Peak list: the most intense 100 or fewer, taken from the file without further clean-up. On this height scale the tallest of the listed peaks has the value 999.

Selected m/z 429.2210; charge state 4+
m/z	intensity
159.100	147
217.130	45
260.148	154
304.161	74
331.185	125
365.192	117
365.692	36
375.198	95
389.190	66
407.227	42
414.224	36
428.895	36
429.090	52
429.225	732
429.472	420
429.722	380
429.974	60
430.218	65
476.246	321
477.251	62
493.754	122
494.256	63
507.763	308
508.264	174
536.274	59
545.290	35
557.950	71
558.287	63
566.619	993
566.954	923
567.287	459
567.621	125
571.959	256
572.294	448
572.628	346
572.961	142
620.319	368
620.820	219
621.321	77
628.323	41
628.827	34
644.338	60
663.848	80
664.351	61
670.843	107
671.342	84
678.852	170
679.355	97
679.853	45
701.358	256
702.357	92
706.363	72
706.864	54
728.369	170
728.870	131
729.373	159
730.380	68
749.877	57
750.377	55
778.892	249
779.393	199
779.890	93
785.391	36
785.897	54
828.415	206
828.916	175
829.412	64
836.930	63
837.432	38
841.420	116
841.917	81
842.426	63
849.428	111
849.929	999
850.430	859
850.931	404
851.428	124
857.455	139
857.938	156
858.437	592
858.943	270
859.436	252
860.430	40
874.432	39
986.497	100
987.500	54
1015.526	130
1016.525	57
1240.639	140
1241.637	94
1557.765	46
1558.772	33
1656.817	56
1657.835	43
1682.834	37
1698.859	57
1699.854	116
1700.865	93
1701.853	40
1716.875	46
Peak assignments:
m/z 159.100: z1
m/z 217.130: c2
m/z 260.148: z2
m/z 304.161: c3
m/z 365.192: z6++
m/z 365.692: z6++ M+1
m/z 375.198: c4
m/z 389.190: z3
m/z 476.246: c5
m/z 477.251: c5 M+1
m/z 493.754: c10++
m/z 494.256: c10++ M+1
m/z 507.763: z8++
m/z 508.264: z8++ M+1
m/z 536.274: z9++
m/z 545.290: z4
m/z 571.959: parent+++
m/z 572.294: parent+++ M+1
m/z 572.628: parent+++ M+2
m/z 572.961: parent+++ M+3
m/z 620.319: z11++
m/z 620.820: z11++ M+1
m/z 621.321: z11++ M+2
m/z 644.338: c7
m/z 663.848: c13++
m/z 664.351: c13++ M+1
m/z 670.843: z12++
m/z 671.342: z12++ M+1
m/z 701.358: c8
m/z 702.357: c8 M+1
m/z 706.363: z13++
m/z 706.864: z13++ M+1
m/z 728.369: c14++
m/z 728.870: c14++ M+1
m/z 729.373: c14++ M+2
m/z 730.380: z6+H
m/z 749.877: z14++
m/z 750.377: z14++ M+1
m/z 778.892: c15++
m/z 779.393: c15++ M+1
m/z 779.890: c15++ M+2
m/z 785.391: z15++
m/z 785.897: z15++ M+1
m/z 874.432: y7
m/z 986.497: c10
m/z 987.500: c10 M+1
m/z 1015.526: z8+H
m/z 1016.525: z8+H M+1
m/z 1240.639: z11+H
m/z 1241.637: z11+H M+1
Peptide: QASATAPGRESPRETR [secure, 99%]
Modifications: none
Formula: C68H116N26O26
Calculated mass: 1712.8554 Da
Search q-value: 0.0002
Organism: Mus musculus
Measured neutral mass: 1712.855 Da
Residues the ladder does not order: A6-P7, R9-E10, S11-P12

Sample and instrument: Sample source (organism): Mus musculus. Cross-linking mass spectrometry with the MS-cleavable cross-linker DSSO was used to map protein-protein interactions and complex architecture in synaptosome and microsome fractions from mouse hippocampus and cerebellum. Each preparation was fractionated by strong cation exchange and the later, higher-charged fractions were analysed by LC-MS. Conditions of this sample: run type: fraction series; strain: C57BL/6; material: hippocampus; extract: synaptosome fraction; treatment: DSSO cross-linking; fraction: SCX fraction 19. Proteins were proteolysed with trypsin. The instrument in this experiment was LTQ Orbitrap Elite; ions were fragmented by ETD.